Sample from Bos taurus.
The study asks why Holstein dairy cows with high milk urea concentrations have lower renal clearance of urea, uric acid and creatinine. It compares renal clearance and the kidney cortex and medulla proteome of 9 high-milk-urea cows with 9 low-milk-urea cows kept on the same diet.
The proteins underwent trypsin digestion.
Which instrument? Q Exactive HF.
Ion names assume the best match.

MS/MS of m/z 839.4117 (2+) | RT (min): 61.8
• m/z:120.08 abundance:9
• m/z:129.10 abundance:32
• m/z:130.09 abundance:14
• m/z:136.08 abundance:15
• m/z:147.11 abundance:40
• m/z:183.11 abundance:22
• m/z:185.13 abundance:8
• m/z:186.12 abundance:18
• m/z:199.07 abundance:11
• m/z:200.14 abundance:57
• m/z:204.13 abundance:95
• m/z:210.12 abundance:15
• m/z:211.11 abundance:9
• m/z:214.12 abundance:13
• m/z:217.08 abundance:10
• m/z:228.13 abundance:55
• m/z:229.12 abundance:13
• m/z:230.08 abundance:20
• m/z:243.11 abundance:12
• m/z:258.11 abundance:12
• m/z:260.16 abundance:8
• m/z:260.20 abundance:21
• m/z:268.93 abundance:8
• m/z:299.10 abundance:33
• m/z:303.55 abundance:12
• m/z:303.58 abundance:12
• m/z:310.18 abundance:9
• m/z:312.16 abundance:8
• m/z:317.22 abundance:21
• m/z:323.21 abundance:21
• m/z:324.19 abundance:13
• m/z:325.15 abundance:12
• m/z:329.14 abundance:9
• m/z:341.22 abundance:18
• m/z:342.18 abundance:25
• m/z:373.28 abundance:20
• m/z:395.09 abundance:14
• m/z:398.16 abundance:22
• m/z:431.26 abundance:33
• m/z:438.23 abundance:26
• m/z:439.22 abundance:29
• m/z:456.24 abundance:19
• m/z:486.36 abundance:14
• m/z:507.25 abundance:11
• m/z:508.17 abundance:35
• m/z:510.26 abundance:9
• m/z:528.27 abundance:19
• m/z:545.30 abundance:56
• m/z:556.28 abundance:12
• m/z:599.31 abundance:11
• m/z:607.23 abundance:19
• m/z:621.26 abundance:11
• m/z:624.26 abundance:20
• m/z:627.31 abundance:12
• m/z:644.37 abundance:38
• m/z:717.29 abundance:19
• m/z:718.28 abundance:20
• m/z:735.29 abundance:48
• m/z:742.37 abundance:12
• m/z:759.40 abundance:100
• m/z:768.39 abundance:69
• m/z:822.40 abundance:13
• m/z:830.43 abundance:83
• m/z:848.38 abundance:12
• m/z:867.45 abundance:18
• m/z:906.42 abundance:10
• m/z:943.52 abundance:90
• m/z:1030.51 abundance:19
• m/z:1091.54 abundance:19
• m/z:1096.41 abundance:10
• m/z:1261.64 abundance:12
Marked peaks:
y1 +K	147.11
y2 +G	204.13
y3 +I	317.22
y4 +N	431.26
y5 +N	545.30
y6 +V	644.37
y7 +D	759.40
y8 +A	830.43
y9 +L	943.52
b2 +QV	228.13
b3 +I	341.22
b4 +D	456.24
b5 +C(triox)	607.23
b6 +Q	735.29
b7 +L	848.38
y1-H2O	129.10
y1-NH3	130.09
y2-H2O	186.12
y5-NH3	528.27
y7-NH3	742.37
b2-H2O	210.12
b2-NH3	211.11
b3-H2O	323.21
b3-NH3	324.19
b4-H2O	438.23
b4-NH3	439.22
b6-H2O	717.29
b6-NH3	718.28
a2	200.14
int(LA)	185.13
int(VN)	214.12
int(ID)	229.12
int(DVN)	329.14
int(NNI)	342.18
int(DC(triox)Q)	395.09
int(IDC(triox)Q)	508.17
Plausible peptides:
#1 QVIDC(triox)QLADVNNIGK, probability 90%
Modified residues: trioxidation on C5 | Elemental formula: C68H116N20O27S | Precursor mass error: +2.9 ppm | Share of listed intensity explained: 68% | Bonds covered: 13 of 14 | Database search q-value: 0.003 | Precursor neutral mass: 1676.809 Da | Stretches of unproven order: Q1-V2